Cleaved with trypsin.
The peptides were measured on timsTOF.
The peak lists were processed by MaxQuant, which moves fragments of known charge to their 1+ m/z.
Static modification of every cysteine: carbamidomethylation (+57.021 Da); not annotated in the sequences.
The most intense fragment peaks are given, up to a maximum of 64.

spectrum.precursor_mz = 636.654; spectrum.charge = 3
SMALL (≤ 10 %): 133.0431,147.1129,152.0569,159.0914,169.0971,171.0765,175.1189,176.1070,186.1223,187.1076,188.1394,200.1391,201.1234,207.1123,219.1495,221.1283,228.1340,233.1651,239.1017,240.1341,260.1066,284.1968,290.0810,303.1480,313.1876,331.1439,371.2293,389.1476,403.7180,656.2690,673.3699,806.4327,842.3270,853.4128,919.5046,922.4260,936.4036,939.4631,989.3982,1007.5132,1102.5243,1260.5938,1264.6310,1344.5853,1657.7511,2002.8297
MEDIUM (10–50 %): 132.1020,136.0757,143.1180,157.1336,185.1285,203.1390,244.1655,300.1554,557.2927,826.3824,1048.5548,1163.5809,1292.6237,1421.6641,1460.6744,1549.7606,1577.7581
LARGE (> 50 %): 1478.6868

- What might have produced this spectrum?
  RVGPSATHLEDEEGVQAL (prob. 0.99)

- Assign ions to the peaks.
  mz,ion
132.1020,y1
203.1390,y2
1102.5243,y10
806.4327,b8
403.7180,b8(2+)
919.5046,b9
1048.5548,b10
1163.5809,b11
1292.6237,b12
1421.6641,b13
1478.6868,b14
1577.7581,b15
853.4128,b16(2+)
185.1285,y2-H2O
313.1876,y3-H2O
1460.6744,b14-H2O
1264.6310,a12
1549.7606,a15

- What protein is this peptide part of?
  Protein disulfide-isomerase A2 (Pdia2, D3Z6P0), residues 153 to 170.

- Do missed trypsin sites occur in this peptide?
  1 skipped, after R1.

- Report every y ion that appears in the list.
  y1, y2 and y10.

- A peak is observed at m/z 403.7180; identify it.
  m/z 403.7180 is labelled b8(2+), which refers to the first 8 residues (RVGPSATH), charge 2+.